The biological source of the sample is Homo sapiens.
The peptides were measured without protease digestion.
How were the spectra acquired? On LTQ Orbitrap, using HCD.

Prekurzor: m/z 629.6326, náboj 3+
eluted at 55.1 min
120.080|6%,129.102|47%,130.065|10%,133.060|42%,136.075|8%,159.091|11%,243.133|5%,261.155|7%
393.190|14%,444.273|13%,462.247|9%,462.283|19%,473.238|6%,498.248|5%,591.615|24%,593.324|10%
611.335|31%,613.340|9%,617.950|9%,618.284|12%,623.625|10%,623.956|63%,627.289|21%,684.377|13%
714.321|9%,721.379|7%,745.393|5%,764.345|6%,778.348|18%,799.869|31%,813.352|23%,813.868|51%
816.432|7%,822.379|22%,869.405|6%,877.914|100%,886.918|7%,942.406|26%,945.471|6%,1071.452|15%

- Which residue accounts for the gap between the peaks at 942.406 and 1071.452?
  The gap amounts to 129.046; the matching residue is glutamate (E) at residue mass 129.043.

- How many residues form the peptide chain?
  Residues: 15.

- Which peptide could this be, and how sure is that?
  [Gln->pyro-Glu]-QVMREWEEAERQAKN
Confidence: very strong, 99%

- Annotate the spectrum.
  b_14^2 877.91 | prec-17^3 623.96 | b_13^2 813.87 | y_1 133.06 | b_7 942.41 | b_5 627.29 | b_12^2 778.35 | b_8 1071.45 | immonium W 159.09 | prec-18^3 623.63 | b_11^2 714.32 | y_7 816.43 | y_2 261.16 | y_8^2 473.24 | b_14-17^2 869.41 | y_8 945.47 | b_4 498.25 | y_6 745.39

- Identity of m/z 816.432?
  That peak, m/z 816.432, is y_7: the last 7 residues (AERQAKN), charge 1+.

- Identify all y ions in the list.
  y1, y2, y6, y7 and y8.

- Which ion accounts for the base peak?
  You are looking at b_14^2 at m/z 877.914, which corresponds to the first 14 residues (QVMREWEEAERQAK), charge 2+.

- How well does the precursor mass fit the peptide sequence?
  Since the calculated m/z is 629.6320, the error works out to +1.0 ppm.